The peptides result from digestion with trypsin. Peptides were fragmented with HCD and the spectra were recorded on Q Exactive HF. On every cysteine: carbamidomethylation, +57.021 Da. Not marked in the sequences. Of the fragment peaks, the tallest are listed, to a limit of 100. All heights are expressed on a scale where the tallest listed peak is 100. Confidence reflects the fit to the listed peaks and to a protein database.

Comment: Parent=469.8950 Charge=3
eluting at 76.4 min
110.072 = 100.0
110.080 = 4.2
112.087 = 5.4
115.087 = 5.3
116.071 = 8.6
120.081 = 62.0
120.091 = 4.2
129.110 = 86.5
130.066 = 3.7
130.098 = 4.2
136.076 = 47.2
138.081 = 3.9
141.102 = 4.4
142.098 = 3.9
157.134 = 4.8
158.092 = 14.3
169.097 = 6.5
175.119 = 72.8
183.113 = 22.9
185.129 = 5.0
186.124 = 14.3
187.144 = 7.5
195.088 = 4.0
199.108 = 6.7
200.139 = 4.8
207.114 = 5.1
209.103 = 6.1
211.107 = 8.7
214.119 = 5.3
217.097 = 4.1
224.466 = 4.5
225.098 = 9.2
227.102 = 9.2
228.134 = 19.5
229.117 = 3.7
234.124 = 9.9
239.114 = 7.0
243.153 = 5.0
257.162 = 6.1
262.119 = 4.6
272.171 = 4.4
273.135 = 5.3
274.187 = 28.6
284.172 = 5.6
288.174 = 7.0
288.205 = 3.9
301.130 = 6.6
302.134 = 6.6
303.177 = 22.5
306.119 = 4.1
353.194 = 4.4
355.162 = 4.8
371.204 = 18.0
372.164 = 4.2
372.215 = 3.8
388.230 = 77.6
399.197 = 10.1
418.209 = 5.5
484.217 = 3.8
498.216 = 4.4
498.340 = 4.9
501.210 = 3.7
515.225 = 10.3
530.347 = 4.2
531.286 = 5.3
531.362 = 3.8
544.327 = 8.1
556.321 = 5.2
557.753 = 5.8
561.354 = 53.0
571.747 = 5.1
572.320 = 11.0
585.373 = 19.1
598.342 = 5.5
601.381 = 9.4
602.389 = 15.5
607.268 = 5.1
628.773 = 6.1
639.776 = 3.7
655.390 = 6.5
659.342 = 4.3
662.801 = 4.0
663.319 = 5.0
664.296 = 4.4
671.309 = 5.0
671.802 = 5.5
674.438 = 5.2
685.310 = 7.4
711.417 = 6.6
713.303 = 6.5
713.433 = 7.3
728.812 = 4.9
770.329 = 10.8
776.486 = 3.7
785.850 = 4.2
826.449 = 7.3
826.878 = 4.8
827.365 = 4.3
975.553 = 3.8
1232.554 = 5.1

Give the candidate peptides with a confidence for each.
HTEFFSQLDQR - confident, 99%

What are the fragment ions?
110.072 is immonium H | 112.087 is immonium R-17 | 120.081 is immonium F | 158.092 is y1-17 | 175.119 is y1 | 239.114 is b2 | 303.177 is y2 | 418.209 is y3 | 515.225 is b4 | 531.286 is y4 | 659.342 is y5

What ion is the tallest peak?
At m/z 110.072: immonium H, corresponding to the immonium ion of histidine.

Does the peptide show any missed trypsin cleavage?
There are none.

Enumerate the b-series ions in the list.
b2 and b4.